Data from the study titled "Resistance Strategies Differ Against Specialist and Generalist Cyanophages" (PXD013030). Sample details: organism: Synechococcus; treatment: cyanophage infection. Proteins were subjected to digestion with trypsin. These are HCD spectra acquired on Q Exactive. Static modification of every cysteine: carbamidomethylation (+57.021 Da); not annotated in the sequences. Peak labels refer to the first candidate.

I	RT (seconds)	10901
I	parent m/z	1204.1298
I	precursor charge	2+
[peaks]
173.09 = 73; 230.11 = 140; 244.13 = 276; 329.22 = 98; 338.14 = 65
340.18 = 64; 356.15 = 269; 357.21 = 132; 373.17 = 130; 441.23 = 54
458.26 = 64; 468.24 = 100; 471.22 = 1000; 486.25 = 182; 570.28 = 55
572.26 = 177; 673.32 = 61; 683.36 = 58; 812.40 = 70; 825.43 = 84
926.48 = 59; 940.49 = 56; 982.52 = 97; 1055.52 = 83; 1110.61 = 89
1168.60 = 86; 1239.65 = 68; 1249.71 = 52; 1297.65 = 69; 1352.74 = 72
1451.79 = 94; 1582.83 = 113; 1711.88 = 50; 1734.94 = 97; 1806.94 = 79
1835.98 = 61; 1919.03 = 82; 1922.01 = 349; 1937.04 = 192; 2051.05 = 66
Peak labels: [(173.09, "b2"), (230.11, "y2"), (244.13, "b3"), (329.22, "a4"), (340.18, "internal IEP"), (356.15, "y4-H2O"), (357.21, "b4"), (441.23, "internal PLET"), (458.26, "a5"), (468.24, "b5-H2O"), (471.22, "y5"), (486.25, "b5"), (570.28, "internal PLETE"), (572.26, "y6"), (673.32, "y7"), (683.36, "internal PLETEI"), (825.43, "b8"), (926.48, "b9"), (982.52, "y10"), (1055.52, "b10"), (1110.61, "y11"), (1168.60, "b11"), (1239.65, "y12"), (1297.65, "b12"), (1352.74, "y13"), (1582.83, "y15"), (1711.88, "y16"), (1734.94, "b16"), (1806.94, "y17-H2O"), (1835.98, "b17"), (1919.03, "b18-H2O"), (1922.01, "y18"), (1937.04, "b18"), (2051.05, "y19")]
ID: TAAIEPLETEIEKPVITTPGSNP (prob. 99%)
Theoretical neutral mass: 2406.2530 Da
Intensity explained: 91%
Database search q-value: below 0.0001
Precursor neutral mass: 2406.245 Da